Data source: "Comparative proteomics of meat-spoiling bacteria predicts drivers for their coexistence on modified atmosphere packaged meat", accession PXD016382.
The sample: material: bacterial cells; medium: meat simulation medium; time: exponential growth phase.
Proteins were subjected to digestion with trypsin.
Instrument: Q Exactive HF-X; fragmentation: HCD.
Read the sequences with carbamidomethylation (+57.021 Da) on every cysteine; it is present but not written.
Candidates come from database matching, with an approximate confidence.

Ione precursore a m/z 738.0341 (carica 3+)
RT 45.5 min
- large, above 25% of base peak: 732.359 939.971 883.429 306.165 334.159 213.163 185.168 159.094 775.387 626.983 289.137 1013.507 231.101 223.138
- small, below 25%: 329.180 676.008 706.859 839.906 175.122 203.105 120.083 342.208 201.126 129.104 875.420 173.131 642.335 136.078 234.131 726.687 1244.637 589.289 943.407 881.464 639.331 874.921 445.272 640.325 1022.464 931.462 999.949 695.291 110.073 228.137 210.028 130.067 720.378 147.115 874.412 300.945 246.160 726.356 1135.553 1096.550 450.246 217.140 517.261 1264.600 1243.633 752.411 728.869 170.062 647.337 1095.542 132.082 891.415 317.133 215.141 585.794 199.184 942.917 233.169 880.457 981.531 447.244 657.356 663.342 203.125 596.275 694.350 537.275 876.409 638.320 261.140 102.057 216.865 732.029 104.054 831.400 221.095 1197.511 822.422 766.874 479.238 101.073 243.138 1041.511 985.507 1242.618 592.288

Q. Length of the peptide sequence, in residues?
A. Number of residues: 18.

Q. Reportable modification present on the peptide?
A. No, there is none to report.

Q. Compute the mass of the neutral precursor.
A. Mass (neutral) 2211.080 Da, computed as (m/z − 1.00728) × 3.

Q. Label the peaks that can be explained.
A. y1 +R (175.122) | y3 +NR (445.272) | y3^2 (223.138) | y5 +PD (657.356) | y5^2 (329.180) | y8^2 +NGE (479.238) | y10^2 +NV (585.794) | y11^2 +I (642.335) | y12^2 +E (706.859) | y13^2 +H (775.387) | y14^2 +E (839.906) | y15^2 +S (883.429) | y15^3 (589.289) | y16^2 +L (939.971) | y16^3 (626.983) | y17^2 +F (1013.507) | y17^3 (676.008) | b2 +WF (334.159) | b3 +L (447.244) | y5-NH3 (640.325) | y13-NH3^2 (766.874) | y14-NH3^2 (831.400) | y15-H2O^2 (874.412) | y15-NH3^2 (874.921) | y16-NH3^2 (931.462) | b15-H2O^2 (875.420) | a2 (306.165) | precursor-H2O^3 (732.029) | precursor-NH3^3 (732.359) | internal-LS-CO (173.131) | internal-LS (201.126) | internal-EI-CO (215.141) | internal-IN (228.137) | internal-EI (243.138) | immonium E (102.057) | immonium H (110.073) | immonium F (120.083) | immonium W (159.094)

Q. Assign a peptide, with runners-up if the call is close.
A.
* WFLSEHEINVNGEPDNRR: secure, 99%